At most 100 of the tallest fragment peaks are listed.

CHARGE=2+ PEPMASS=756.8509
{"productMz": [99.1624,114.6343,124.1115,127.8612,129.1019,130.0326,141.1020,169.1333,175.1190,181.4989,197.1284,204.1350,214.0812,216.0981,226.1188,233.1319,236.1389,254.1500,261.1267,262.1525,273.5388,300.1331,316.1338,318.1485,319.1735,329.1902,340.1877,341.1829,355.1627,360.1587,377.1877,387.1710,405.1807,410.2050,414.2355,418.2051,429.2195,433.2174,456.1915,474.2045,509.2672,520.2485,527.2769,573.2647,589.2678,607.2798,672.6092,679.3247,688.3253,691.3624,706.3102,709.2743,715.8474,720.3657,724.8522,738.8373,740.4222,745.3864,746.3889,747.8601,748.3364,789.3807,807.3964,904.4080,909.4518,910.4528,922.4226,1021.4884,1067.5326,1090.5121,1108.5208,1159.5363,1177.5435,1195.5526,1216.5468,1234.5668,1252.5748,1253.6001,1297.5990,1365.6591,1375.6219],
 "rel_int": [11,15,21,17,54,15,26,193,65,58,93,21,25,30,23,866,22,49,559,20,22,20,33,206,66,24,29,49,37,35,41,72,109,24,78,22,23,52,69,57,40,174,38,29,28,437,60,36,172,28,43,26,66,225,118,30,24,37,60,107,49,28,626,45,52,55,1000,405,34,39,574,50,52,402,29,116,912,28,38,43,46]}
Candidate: M[+15.9949]LGSSVDSLSSNGSR (99%)
Modifications: oxidation on M1 | Chemical formula: C58H101N19O26S | Mass error: -0.9 ppm | Explained intensity: 79% | Protein match: CGL160/ATPI domain-containing protein (KIW84_073667, A0A9D4ZZC8) | Precursor neutral mass: 1511.687 Da | Order not shown by the fragments: none
Assignments: y1 (175.1190) | b2-64 (197.1284) | a2 (233.1319) | b3-64 (254.1500) | b2 (261.1267) | y2 (262.1525) | b3-18 (300.1331) | b3 (318.1485) | y3 (319.1735) | b4-64 (341.1829) | a4 (377.1877) | b4-18 (387.1710) | b4 (405.1807) | y4 (433.2174) | b5-18 (474.2045) | y5 (520.2485) | b6-18 (573.2647) | y6-18 (589.2678) | y6 (607.2798) | b7 (706.3102) | y7 (720.3657) | prec-64^2+ (724.8522) | prec-17^2+ (748.3364) | y8-18 (789.3807) | y8 (807.3964) | y9-18 (904.4080) | y9 (922.4226) | y10 (1021.4884) | y11-18 (1090.5121) | y11 (1108.5208) | y12-18 (1177.5435) | y12 (1195.5526) | y13-18 (1234.5668) | y13 (1252.5748) | y14 (1365.6591)

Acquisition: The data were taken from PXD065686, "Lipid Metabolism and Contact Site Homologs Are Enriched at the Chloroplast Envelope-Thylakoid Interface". The sample was taken from Lathyrus oleraceus. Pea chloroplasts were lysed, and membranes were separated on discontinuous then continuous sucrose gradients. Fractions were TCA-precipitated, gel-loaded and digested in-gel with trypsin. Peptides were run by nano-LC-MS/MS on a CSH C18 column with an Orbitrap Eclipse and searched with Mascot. Recorded for this sample: material: chloroplast membrane fraction; extract: sucrose gradient membrane fraction, in-gel tryptic digest. Peptides were produced with trypsin as the protease. Instrument used: Orbitrap Eclipse.